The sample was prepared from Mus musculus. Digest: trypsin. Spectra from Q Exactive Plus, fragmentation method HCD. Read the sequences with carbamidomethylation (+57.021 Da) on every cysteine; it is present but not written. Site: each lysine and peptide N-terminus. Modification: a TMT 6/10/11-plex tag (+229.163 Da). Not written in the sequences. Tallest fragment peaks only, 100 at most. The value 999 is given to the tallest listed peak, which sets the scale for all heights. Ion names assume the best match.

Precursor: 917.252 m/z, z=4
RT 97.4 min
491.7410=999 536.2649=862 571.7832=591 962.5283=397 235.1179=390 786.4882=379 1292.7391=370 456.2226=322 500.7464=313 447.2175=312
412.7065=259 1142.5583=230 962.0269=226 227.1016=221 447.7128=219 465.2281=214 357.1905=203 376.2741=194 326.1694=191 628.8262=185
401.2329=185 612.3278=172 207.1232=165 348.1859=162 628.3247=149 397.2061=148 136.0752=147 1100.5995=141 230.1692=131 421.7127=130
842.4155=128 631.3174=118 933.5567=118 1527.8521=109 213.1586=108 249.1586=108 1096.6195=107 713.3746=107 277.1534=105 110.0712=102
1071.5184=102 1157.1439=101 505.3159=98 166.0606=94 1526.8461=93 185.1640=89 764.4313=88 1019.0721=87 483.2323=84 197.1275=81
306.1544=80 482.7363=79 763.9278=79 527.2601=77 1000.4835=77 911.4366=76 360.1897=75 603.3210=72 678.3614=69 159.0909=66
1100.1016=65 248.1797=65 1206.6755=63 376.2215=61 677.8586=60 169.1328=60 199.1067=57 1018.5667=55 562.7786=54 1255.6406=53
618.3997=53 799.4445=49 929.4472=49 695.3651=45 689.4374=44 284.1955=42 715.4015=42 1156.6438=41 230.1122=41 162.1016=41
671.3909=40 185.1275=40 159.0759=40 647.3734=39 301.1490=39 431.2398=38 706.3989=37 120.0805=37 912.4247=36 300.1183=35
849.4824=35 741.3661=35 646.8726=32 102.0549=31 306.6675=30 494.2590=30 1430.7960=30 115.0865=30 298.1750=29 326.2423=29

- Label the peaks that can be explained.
  376.2741	y1
505.3159	y2
618.3997	y3
689.4374	y4
786.4882	y5
933.5567	y6
1096.6195	y7
1292.7391	y9
646.8726	y9 2+
715.4015	y10 2+
1526.8461	y11
763.9278	y11 2+
799.4445	y12 2+
962.0269	y15 2+
1018.5667	y16 2+
1100.1016	y17 2+
1156.6438	y18 2+
401.2329	b2
612.3278	b4
713.3746	b5
842.4155	b6
929.4472	b7
1000.4835	b8
1071.5184	b9
1142.5583	b10
1255.6406	b11
706.3989	y10-H2O 2+
695.3651	b5-H2O
911.4366	b7-H2O
912.4247	b7-NH3
230.1122	int. SAA
284.1955	int. ALV
301.1490	int. SAAA
306.1544	int. APH
326.1694	int. PEV
326.2423	int. LVI
360.1897	int. PVY
376.2215	int. VIY
397.2061	int. PEVA
431.2398	int. PHPV
494.2590	int. PEVAP
631.3174	int. PEVAPH
741.3661	int. PHPVYF
102.0549	immonium E
110.0712	immonium H
120.0805	immonium F
136.0752	immonium Y
230.1692	whole tag
647.3734	y9 2+ isotope
764.4313	y11 2+ isotope
962.5283	y15 2+ isotope
1019.0721	y16 2+ isotope
1100.5995	y17 2+ isotope
1157.1439	y18 2+ isotope
1527.8521	y11 isotope

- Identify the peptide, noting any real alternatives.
  GNPNTESAAALVIYLPEVAPHPVYFPALEK
Reliability: 99%
Next best: -

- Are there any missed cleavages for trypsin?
  Missed cleavages: none.